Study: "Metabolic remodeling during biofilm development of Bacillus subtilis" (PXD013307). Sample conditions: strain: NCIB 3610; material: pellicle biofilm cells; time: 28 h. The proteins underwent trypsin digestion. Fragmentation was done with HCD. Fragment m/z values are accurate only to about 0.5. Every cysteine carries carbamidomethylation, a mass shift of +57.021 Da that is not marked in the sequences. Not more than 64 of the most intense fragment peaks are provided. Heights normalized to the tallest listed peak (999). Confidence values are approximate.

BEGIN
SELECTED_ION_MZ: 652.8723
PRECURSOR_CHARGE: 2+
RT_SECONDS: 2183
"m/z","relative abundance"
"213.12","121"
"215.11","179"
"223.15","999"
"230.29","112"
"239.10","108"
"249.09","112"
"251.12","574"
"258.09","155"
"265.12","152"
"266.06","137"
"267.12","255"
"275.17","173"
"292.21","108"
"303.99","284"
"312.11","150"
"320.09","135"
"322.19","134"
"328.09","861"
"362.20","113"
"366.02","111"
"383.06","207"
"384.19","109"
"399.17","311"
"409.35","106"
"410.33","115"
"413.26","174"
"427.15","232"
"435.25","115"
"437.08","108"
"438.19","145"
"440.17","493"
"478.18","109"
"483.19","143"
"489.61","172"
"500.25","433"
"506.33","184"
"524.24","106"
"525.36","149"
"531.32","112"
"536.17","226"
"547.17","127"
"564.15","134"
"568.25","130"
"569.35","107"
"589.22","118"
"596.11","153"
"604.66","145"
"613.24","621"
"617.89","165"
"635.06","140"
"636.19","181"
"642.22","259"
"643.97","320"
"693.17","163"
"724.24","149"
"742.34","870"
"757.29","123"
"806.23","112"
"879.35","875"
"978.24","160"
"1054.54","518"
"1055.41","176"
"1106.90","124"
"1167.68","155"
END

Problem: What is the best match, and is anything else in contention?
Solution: HIALIDFGYKK
Estimated confidence: 99%

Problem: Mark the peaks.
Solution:
mz,ion
223.15,a2+
251.12,b2+
258.09,y2-NH3+
275.17,y2+
322.19,b3+
435.25,b4+
438.19,y3+
478.18,y4-NH3+
642.22,y5+
643.97,prec-H2O++
757.29,y6+
1054.54,y9+
1055.41,y9+ 13C
1167.68,y10+

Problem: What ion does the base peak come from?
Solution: The ion a2+ accounts for m/z 223.15: the first 2 residues (HI), charge 1+, minus CO.

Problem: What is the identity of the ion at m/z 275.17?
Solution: The signal at m/z 275.17 corresponds to y2+, namely the last 2 residues (KK), charge 1+.

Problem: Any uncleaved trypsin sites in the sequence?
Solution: The number of missed sites is 1: after K10.

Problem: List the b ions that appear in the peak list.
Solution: b2, b3 and b4.